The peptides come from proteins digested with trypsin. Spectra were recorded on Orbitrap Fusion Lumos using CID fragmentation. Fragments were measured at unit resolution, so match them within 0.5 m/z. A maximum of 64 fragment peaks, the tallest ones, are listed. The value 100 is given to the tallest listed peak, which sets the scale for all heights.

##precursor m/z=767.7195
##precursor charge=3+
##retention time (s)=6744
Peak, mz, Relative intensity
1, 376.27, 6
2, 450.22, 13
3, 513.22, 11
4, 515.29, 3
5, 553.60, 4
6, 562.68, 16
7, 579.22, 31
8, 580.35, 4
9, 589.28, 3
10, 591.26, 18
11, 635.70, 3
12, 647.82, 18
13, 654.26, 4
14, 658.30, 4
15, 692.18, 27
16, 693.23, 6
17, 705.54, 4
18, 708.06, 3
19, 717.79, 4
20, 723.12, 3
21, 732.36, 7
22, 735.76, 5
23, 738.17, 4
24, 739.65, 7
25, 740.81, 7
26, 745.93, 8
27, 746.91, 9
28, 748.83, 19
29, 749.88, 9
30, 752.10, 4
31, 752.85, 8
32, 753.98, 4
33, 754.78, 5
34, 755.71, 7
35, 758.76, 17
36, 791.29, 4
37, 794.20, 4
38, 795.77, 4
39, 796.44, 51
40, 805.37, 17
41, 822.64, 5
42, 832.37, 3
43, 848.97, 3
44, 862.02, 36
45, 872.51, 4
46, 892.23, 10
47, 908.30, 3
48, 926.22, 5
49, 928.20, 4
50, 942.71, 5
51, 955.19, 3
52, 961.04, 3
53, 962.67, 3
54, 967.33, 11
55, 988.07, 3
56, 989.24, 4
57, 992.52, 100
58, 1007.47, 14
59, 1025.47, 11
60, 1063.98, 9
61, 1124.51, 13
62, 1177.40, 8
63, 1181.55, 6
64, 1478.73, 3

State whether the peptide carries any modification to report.
Yes, as follows: a TMT 6/10/11-plex tag on the N-terminus and oxidation on M17.

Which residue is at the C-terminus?
Arginine (R).

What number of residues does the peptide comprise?
The peptide is 18 residues long.

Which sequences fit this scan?
[+229.1629]-APMEFGYVGIDSILEQM[+15.9949]R
How sure: 0.99

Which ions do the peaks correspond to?
y3	450.22
y4	579.22
y5	692.18
y7	892.23
y8	1007.47
y10	1177.40
y10 2+	589.28
b4	658.30
b7	1025.47
b7 2+	513.22
b8	1124.51
b8 2+	562.68
b9	1181.55
b9 2+	591.26
b10 2+	647.82
b11 2+	705.54
b14 2+	862.02
b17 2+	1063.98
b13-H2O 2+	796.44
y13 2+ or b12 2+	748.83
y6 or b5	805.37
y4 iso1	580.35
y5 iso1	693.23